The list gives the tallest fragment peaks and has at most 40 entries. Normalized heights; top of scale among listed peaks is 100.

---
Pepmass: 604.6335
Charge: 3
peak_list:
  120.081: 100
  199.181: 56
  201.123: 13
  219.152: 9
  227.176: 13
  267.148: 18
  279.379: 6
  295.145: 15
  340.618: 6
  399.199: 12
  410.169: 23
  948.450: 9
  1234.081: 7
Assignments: 399.199 -> y3 +HDK; 948.450 -> y8; 227.176 -> b2 +LI; 199.181 -> a2; 267.148 -> int. FF-CO; 295.145 -> int. FF; 410.169 -> int. FFD; 120.081 -> imm. F
Rank 1: LIFFDIDGTIYDHDK
Estimated confidence: 60%
Other contenders: none

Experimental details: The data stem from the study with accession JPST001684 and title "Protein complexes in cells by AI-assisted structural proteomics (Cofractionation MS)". Sample from Bacillus subtilis subsp. subtilis str. 168. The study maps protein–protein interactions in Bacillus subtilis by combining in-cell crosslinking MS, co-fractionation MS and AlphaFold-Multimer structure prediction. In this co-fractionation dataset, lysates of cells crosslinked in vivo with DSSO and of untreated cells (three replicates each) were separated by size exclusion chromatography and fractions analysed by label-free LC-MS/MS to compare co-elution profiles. Conditions of this sample: strain: 168. Proteins were digested with trypsin. The data come from Q Exactive.